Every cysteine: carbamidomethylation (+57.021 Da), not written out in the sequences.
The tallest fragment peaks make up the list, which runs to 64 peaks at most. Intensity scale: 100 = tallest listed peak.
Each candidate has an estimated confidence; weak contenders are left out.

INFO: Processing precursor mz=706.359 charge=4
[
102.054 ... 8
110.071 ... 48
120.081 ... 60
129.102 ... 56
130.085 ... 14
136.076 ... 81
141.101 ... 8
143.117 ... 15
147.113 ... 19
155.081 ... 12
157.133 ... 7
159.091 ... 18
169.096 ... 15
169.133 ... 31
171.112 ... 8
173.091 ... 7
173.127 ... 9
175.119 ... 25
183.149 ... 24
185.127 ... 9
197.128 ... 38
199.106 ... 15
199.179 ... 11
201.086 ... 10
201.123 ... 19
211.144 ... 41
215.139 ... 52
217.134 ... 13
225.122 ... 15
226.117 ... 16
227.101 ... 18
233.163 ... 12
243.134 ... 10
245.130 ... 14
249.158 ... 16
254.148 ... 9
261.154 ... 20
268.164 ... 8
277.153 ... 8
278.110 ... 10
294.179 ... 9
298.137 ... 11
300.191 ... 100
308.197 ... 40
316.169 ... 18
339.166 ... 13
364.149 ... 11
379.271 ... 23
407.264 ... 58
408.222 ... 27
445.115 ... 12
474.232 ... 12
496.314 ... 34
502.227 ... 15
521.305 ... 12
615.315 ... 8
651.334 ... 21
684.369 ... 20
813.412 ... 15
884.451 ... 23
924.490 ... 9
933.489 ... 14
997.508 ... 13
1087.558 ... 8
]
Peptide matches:
* ELGGYLSNLHKMGAPEAGLAEYLFNK (very likely)
Mods: none; Elemental formula: C128H196N32O38S; Theoretical neutral mass: 2821.4109 Da; Backbone bonds with an ion: 8 of 25; Residues whose order the peaks leave open: E1-L2, G3-L19
Explained peaks:
[
102.054 ... 8 <a1>
110.071 ... 48 <immonium H>
120.081 ... 60 <immonium F>
129.102 ... 56 <y1-H2O>
130.085 ... 14 <y1-NH3>
136.076 ... 81 <immonium Y>
141.101 ... 8 <unknown>
143.117 ... 15 <unknown>
147.113 ... 19 <y1>
155.081 ... 12 <unknown>
157.133 ... 7 <unknown>
159.091 ... 18 <unknown>
169.096 ... 15 <unknown>
169.133 ... 31 <unknown>
171.112 ... 8 <unknown>
173.091 ... 7 <unknown>
173.127 ... 9 <unknown>
175.119 ... 25 <unknown>
183.149 ... 24 <unknown>
185.127 ... 9 <unknown>
197.128 ... 38 <unknown>
199.106 ... 15 <unknown>
199.179 ... 11 <unknown>
201.086 ... 10 <unknown>
201.123 ... 19 <unknown>
211.144 ... 41 <unknown>
215.139 ... 52 <a2>
217.134 ... 13 <unknown>
225.122 ... 15 <b2-H2O>
226.117 ... 16 <int. GAP>
227.101 ... 18 <unknown>
233.163 ... 12 <unknown>
243.134 ... 10 <b2>
245.130 ... 14 <unknown>
249.158 ... 16 <unknown>
254.148 ... 9 <unknown>
261.154 ... 20 <y2>
268.164 ... 8 <unknown>
277.153 ... 8 <unknown>
278.110 ... 10 <int. GGY>
294.179 ... 9 <unknown>
298.137 ... 11 <int. APE>
300.191 ... 100 <unknown>
308.197 ... 40 <unknown>
316.169 ... 18 <unknown>
339.166 ... 13 <b4-H2O>
364.149 ... 11 <int. AEY>
379.271 ... 23 <unknown>
407.264 ... 58 <unknown>
408.222 ... 27 <y3>
445.115 ... 12 <unknown>
474.232 ... 12 <unknown>
496.314 ... 34 <unknown>
502.227 ... 15 <b5-H2O>
521.305 ... 12 <y4>
615.315 ... 8 <b6-H2O>
651.334 ... 21 <unknown>
684.369 ... 20 <y5>
813.412 ... 15 <y6>
884.451 ... 23 <y7>
924.490 ... 9 <unknown>
933.489 ... 14 <unknown>
997.508 ... 13 <unknown>
1087.558 ... 8 <unknown>
]

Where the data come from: Recorded for this sample: run type: standard. Fragmentation mode: HCD. Origin: chemical peptide synthesis.